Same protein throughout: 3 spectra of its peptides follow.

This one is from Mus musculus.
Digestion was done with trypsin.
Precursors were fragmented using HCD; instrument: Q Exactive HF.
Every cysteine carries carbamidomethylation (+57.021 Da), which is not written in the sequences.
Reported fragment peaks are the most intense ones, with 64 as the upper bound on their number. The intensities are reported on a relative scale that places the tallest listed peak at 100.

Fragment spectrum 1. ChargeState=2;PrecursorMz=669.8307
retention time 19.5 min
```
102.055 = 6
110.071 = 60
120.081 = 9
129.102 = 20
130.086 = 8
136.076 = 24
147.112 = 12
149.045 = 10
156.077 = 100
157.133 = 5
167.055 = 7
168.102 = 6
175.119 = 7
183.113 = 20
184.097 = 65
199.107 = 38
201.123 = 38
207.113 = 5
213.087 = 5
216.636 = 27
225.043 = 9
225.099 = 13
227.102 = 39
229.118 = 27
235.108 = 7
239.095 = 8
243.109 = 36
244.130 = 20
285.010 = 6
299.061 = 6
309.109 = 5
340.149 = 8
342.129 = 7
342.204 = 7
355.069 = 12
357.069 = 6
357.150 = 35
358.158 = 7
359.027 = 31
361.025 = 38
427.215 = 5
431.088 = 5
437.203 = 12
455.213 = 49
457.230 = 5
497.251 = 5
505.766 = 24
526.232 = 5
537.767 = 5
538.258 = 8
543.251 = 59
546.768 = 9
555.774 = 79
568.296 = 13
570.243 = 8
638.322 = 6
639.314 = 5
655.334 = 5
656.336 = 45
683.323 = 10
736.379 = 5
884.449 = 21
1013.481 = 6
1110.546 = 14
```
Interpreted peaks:
| m/z | ion |
|---|---|
| 156.077 | y1 |
| 243.109 | y2 |
| 357.150 | y3 |
| 543.251 | y5 |
| 656.336 | y6 |
| 884.449 | y7 |
| 1013.481 | y8 |
| 1110.546 | y9 |
| 555.774 | y9++ |
| 229.118 | b2 |
| 455.213 | b4 |
| 683.323 | b5 |
| 225.099 | y2-H2O |
| 638.322 | y6-H2O |
| 639.314 | y6-NH3 |
| 546.768 | y9-H2O++ |
| 437.203 | b4-H2O |
| 201.123 | a2 |
| 427.215 | a4 |
| 199.107 | PE-CO internal |
| 213.087 | DP internal |
| 227.102 | PE internal |
| 340.149 | EK(+100.02)-H2O internal |
| 342.129 | DPE internal |
| 342.204 | K(+100.02)L internal |
| 358.158 | EK(+100.02) internal |
| 568.296 | PEK(+100.02)L internal |
| 570.243 | DPEK(+100.02) internal |
| 102.055 | imm. E |
| 110.071 | imm. H |
ID: IDPEK(+100.02)LSVNSH
Chance of being right: 90%

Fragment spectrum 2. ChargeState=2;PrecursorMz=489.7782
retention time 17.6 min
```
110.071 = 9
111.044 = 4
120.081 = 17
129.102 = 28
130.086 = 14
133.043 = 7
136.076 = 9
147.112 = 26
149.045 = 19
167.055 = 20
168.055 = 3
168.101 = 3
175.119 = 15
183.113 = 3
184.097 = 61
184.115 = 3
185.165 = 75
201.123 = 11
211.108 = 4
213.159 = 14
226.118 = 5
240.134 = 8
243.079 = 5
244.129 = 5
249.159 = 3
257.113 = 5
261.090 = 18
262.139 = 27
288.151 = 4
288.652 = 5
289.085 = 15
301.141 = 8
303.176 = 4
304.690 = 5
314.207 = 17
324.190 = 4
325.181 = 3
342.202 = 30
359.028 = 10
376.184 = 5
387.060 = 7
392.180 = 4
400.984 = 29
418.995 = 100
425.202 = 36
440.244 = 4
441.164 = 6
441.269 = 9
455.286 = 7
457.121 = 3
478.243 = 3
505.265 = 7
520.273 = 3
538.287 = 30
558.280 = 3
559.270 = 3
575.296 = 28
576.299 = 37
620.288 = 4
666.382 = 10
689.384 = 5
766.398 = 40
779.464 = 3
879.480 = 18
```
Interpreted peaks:
| m/z | ion |
|---|---|
| 147.112 | y1 |
| 262.139 | y2 |
| 425.202 | y3 |
| 538.287 | y4 |
| 766.398 | y5 |
| 879.480 | y6 |
| 440.244 | y6++ |
| 213.159 | b2 |
| 441.269 | b3 |
| 129.102 | y1-H2O |
| 130.086 | y1-NH3 |
| 244.129 | y2-H2O |
| 520.273 | y4-H2O |
| 185.165 | a2 |
| 392.180 | LYD internal |
| 455.286 | LK(+100.02)L internal |
| 505.265 | K(+100.02)LY internal |
| 620.288 | K(+100.02)LYD internal |
| 136.076 | imm. Y |
ID: VLK(+100.02)LYDK
Chance of being right: 90%

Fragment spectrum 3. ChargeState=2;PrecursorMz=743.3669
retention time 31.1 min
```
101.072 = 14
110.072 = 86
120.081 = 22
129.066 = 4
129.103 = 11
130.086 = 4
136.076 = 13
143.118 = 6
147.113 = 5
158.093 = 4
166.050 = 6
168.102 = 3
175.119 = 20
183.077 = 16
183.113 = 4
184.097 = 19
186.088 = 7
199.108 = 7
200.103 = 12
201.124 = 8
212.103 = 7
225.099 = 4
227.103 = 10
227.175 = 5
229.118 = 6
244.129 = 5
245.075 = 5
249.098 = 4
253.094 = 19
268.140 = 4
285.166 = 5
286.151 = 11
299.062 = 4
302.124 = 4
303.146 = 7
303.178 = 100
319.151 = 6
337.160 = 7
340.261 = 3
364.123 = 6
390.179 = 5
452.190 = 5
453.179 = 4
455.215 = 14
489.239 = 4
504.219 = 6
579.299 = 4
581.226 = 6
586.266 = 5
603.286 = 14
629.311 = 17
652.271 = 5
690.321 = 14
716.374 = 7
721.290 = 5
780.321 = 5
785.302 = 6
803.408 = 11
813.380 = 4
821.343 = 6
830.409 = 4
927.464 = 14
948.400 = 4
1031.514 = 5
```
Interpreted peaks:
| m/z | ion |
|---|---|
| 303.146 | y2 |
| 390.179 | y3 |
| 504.219 | y4 |
| 603.286 | y5 |
| 690.321 | y6 |
| 803.408 | y7 |
| 1031.514 | y8 |
| 629.311 | y10++ |
| 229.118 | b2 |
| 455.215 | b4 |
| 586.266 | y5-NH3 |
| 201.124 | a2 |
| 110.072 | imm. H |
| 120.081 | imm. F |
ID: IDPEK(+100.02)LSVNSHF
Chance of being right: 90%

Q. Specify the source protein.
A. Acyl carrier protein, mitochondrial (Ndufab1, Q9CR21).

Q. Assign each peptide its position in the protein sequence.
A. VLKLYDK (86-92), IDPEKLSVNSH (93-103), IDPEKLSVNSHF (93-104).

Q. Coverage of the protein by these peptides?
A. They cover 12% of the protein, 19 of its 156 residues.